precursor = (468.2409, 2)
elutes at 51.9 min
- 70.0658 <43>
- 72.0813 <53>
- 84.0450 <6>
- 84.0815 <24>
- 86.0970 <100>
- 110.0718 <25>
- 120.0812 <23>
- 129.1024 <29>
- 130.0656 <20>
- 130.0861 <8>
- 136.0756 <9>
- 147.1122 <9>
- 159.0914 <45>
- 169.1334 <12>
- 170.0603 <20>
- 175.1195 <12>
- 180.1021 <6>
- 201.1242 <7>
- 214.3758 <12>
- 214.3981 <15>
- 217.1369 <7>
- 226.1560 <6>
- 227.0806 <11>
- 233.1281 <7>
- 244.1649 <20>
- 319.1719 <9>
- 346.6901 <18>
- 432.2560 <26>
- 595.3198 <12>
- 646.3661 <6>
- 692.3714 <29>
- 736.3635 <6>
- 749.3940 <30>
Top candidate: WGPYLSGR 99%
Matched intensity: 51%; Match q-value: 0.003; From protein: Mannosylglycerate hydrolase MGH1-like glycoside hydrolase domain-containing protein (DPMN_008827, A0A9D4MVV2); Protein's organism: Dreissena polymorpha; Residues the ladder does not order: S6-G7
Assigned peaks: 86.0970 -> L/I immonium | 159.0914 -> W immonium | 70.0658 -> P immonium | 749.3940 -> y7 | 692.3714 -> y6 | 432.2560 -> y4 | 346.6901 -> y6²⁺ | 175.1195 -> y1 | 595.3198 -> y5 | 319.1719 -> y3 | 136.0756 -> Y immonium | 201.1242 -> internal LS

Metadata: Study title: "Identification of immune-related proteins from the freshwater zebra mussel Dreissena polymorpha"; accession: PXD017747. The sample analysed here came from Dreissena polymorpha. Digestion of the proteins employed trypsin. Analysis was carried out on Q Exactive HF.